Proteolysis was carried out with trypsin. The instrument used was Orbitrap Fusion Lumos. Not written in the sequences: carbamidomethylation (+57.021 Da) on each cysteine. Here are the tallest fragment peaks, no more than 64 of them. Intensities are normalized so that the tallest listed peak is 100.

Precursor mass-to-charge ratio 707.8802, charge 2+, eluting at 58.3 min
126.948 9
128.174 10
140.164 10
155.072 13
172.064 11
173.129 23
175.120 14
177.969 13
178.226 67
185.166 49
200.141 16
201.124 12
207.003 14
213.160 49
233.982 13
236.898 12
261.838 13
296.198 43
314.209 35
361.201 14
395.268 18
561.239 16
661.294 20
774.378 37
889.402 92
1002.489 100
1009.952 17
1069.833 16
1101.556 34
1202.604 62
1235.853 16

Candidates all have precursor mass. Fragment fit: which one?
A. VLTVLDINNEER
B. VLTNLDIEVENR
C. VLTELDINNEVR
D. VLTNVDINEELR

A

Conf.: 0.99
Fragment annotation: y1 (175.120), y5 (661.294), y6 (774.378), y7 (889.402), y8 (1002.489), y9 (1101.556), y10 (1202.604), b2 (213.160), b3 (314.209), b3-H2O (296.198), b4-H2O (395.268), a2 (185.166), int TV-CO (173.129), int TV (201.124)